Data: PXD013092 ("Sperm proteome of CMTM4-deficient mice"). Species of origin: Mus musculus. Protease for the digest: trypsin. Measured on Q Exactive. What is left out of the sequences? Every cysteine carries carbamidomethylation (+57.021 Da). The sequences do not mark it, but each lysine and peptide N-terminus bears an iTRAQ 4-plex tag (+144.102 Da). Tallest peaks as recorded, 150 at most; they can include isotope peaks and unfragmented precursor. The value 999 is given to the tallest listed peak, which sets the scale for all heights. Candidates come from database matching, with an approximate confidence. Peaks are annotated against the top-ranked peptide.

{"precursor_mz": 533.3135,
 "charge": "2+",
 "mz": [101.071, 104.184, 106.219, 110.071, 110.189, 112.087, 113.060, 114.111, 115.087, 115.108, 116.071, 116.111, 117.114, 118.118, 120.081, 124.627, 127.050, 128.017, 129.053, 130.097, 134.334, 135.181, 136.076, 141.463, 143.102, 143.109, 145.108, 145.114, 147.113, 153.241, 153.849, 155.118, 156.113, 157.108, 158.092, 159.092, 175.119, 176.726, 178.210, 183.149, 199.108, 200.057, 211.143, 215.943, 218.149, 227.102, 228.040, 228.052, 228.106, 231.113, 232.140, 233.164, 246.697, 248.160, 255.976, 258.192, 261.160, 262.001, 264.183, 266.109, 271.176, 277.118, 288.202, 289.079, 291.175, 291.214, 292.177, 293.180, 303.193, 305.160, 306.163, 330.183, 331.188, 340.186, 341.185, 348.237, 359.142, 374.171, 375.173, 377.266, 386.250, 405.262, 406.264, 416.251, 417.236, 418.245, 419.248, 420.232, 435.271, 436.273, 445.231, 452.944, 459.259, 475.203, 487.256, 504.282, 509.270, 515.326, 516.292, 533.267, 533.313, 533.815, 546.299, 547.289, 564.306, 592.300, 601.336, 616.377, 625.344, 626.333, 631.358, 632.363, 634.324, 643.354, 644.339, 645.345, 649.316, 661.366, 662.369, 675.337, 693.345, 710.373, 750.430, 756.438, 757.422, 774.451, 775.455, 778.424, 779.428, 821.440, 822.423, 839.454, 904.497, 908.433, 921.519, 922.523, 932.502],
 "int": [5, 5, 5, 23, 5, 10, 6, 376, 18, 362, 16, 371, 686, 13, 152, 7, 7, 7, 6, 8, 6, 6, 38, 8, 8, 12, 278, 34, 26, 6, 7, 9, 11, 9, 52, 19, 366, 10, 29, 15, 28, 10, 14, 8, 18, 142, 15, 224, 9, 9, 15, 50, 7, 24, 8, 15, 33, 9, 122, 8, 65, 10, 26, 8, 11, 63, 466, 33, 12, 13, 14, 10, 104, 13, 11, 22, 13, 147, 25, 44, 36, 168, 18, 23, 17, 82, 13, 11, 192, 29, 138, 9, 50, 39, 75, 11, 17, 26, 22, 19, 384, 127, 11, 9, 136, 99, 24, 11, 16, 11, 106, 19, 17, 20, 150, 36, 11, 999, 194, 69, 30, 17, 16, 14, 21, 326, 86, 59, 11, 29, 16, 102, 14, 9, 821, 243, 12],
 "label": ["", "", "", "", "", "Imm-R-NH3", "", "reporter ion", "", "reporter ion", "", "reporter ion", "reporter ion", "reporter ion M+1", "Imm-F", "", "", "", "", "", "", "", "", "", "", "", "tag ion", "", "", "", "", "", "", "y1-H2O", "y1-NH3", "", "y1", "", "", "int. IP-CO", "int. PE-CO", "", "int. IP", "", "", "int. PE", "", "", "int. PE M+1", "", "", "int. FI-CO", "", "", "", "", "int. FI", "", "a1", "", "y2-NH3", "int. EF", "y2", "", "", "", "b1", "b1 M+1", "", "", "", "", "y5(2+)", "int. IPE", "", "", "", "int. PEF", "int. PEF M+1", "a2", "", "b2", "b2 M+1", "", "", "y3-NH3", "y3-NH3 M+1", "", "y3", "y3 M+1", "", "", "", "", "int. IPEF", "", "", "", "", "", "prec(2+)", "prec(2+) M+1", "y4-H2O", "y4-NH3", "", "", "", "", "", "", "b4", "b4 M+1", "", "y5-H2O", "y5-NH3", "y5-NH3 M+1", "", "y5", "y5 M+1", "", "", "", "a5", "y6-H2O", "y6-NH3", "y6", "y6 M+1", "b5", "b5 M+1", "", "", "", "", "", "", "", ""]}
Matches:
- FIPEFIR (high, 99%)
Chemical formula: C50[13C]3H80N11[15N]O11 | Calculated mass: 1064.6141 Da | Precursor error: -1.5 ppm | Explained intensity: 71% | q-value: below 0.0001 | Order not fixed by the main ion series: P3-E4